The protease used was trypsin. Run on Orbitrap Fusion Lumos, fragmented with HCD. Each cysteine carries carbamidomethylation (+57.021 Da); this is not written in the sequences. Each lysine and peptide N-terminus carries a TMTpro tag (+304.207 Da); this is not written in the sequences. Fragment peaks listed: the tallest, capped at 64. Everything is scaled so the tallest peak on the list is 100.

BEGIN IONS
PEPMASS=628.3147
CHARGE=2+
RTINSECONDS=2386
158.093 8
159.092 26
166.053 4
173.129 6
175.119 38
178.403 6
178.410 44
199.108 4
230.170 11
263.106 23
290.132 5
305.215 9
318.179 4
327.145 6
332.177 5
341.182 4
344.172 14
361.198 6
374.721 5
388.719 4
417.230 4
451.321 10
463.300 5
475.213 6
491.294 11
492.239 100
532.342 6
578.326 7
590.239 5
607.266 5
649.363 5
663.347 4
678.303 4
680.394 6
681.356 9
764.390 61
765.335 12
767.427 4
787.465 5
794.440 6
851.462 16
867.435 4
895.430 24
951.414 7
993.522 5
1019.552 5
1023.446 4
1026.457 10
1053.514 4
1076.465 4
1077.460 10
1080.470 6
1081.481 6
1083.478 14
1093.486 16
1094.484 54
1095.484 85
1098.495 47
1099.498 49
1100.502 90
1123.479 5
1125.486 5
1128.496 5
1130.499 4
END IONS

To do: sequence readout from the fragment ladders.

Precursor neutral mass is 1254.615 Da (m/z 628.3147, charge state 2+).

Stepping through the y ions from the C-terminus, beginning from water plus a proton (19.018):
y1 175.119: +156.101 = R
y2 361.198: +186.079 = W
y3 492.239: +131.041 = M
y4 607.266: +115.027 = D
y5 678.303: +71.037 = A
y6 765.335: +87.032 = S
How far from the last y ion to MH+? 490.29 = W with the terminal +304.21

b ions in order from the N-terminus, measured from a proton (1.007):
b1 491.294: +490.287 = W with the terminal +304.21
b2 578.326: +87.032 = S
b3 649.363: +71.037 = A
b4 764.390: +115.027 = D
b5 895.430: +131.040 = M
Gap from the last b ion to MH+ - H2O: 342.18 = maybe R + W; order not shown

Spectrum assigned to WSADMWR (calc. 1254.614 Da).

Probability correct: 99%
Assignments:
ion	m/z
y1-NH3+	158.093
W immonium	159.092
y1+	175.119
intact tag	305.215
y2-NH3+	344.172
y2+	361.198
a1+	463.300
y3-NH3+	475.213
b1+	491.294
y3+	492.239
b2+	578.326
y4-NH3+	590.239
y4+	607.266
b3+	649.363
y5+	678.303
b4+	764.390
y6+	765.335
a5+	867.435
b5+	895.430